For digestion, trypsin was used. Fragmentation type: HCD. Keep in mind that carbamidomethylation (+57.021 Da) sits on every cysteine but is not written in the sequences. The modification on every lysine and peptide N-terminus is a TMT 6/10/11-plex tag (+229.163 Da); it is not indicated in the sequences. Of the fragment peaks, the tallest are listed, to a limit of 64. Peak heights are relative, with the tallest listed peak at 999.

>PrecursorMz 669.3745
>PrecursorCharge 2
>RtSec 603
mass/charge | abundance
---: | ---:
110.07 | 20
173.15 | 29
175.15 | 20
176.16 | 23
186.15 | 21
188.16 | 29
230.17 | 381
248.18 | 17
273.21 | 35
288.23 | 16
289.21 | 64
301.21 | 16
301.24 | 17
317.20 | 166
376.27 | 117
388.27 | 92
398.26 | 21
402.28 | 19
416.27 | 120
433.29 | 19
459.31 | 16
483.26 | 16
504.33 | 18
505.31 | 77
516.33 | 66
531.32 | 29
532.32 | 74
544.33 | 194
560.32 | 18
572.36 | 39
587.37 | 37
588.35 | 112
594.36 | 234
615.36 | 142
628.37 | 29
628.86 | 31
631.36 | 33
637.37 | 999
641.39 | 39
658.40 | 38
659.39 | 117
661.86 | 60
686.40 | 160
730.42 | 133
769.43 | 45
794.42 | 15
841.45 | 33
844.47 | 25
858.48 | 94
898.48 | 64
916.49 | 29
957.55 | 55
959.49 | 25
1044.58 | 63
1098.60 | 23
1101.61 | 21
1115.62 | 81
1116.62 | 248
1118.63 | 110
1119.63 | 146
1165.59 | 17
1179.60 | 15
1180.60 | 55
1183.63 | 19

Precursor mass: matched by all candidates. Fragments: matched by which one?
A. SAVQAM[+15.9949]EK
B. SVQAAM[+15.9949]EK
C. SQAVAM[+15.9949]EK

B, which is SVQAAM[+15.9949]EK.

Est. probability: 0.99
Fragment matches:
  376.27 y1 +K
  505.31 y2 +E
  794.42 y5 +AAM[+15.9949]
  317.20 b1 +S
  416.27 b2 +V
  544.33 b3 +Q
  615.36 b4 +A
  686.40 b5 +A
  588.35 y3-CH4SO
  659.39 y4-CH4SO
  730.42 y5-CH4SO
  858.48 y6-CH4SO
  957.55 y7-CH4SO
  398.26 b2-H2O
  769.43 b6-CH4SO
  898.48 b7-CH4SO
  289.21 a1
  388.27 a2
  516.33 a3
  587.37 a4
  658.40 a5
  637.37 prec-CH4SO++
  230.17 tag ion